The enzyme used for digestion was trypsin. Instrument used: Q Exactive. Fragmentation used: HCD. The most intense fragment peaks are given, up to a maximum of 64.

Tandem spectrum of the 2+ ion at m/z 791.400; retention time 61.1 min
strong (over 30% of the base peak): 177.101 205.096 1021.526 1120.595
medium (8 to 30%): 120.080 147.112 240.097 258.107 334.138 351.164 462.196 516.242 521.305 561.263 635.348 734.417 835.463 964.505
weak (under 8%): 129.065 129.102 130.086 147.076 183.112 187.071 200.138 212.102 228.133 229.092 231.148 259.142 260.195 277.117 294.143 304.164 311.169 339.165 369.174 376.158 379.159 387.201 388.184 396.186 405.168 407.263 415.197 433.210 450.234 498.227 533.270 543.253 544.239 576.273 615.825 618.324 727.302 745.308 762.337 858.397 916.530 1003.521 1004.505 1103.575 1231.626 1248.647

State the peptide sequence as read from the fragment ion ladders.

The uncharged mass of the precursor at m/z 791.400 (2+) is 1580.785 Da.

y series | from C-terminus | start H2O + H+ (19.018):
y1 147.112: +128.094 = K
y2 260.195: +113.083 = L/I
y3 407.263: +147.068 = F
y4 521.305: +114.042 = N
y5 635.348: +114.043 = N
y6 734.417: +99.069 = V
y7 835.463: +101.046 = T
y8 964.505: +129.042 = E
y9 1021.526: +57.021 = G
y10 1120.595: +99.069 = V
y11 1248.647: +128.052 = Q
MH+ minus the last y ion: 333.15 = perhaps F + W (order unknown)

b series | from N-terminus | start H+ (1.007):
b2 205.096: +204.089 = perhaps F + G (order unknown)
b3 334.138: +129.042 = E
b4 462.196: +128.058 = Q
b5 561.263: +99.067 = V

These singly charged ions give only part of the sequence: <204.089>EQVGETVNNFLK. Leu and Ile weigh the same, so both are written L.

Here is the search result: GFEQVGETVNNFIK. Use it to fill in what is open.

GF accounts for the 204.089 gap (calc. 204.090).
The whole peptide comes to 1580.783 Da, against 1580.785 measured.

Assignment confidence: 99%
Assigned peaks:
- y9, 1021.526
- a2, 177.101
- b2, 205.096
- y10, 1120.595
- internal-EQ, 258.107
- F immonium, 120.080
- internal-EQ-H2O, 240.097
- y7, 835.463
- b3, 334.138
- y5, 635.348
- b4, 462.196
- y8, 964.505
- y6, 734.417
- y1, 147.112
- b5, 561.263
- y4, 521.305
- y11-NH3, 1231.626
- y9-NH3, 1004.505
- y3, 407.263
- internal-QV-CO, 200.138
- internal-NNF, 376.158
- y2, 260.195
- y1-NH3, 130.086
- a5, 533.270
- y11-H2O 2+, 615.825
- y11, 1248.647
- internal-GE, 187.071
- internal-FE, 277.117
- y9-H2O, 1003.521
- internal-QV, 228.133
- y1-H2O, 129.102
- b5-NH3, 544.239
- y5-NH3, 618.324
- b5-H2O, 543.253
- y10-NH3, 1103.575
- internal-NN, 229.092